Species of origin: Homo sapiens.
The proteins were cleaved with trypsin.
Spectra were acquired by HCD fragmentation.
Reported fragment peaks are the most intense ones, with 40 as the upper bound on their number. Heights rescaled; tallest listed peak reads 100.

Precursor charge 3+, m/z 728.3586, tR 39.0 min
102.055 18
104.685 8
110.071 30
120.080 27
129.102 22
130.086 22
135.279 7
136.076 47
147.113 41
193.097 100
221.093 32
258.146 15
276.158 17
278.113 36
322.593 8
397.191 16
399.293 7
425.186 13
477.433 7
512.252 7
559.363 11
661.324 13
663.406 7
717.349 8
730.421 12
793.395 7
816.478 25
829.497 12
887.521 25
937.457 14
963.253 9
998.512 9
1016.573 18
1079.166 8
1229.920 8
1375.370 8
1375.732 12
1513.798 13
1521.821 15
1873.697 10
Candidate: GYGFVHFETQEAAERAIEK selected as M+1
ID confidence: 0.90
Modifications: none | Theoretical neutral mass: 2181.0491 Da | Matched intensity: 59% | Bond coverage: 5 of 18 | Protein's organism: Homo sapiens | Precursor neutral mass: 2182.054 Da (M+1 peak) | Order not shown by the fragments: G1-Y2, V5-I17
Marked peaks: a(2) 193.097, imm(Y) 136.076, y(1) 147.113, b(3) 278.113, b(2) 221.093, imm(H) 110.071, imm(F) 120.080, y(1)-H2O 129.102, y(1)-NH3 130.086, imm(E) 102.055, y(2) 276.158, y(2)-H2O 258.146, b(4) 425.186, y(9)-H2O 998.512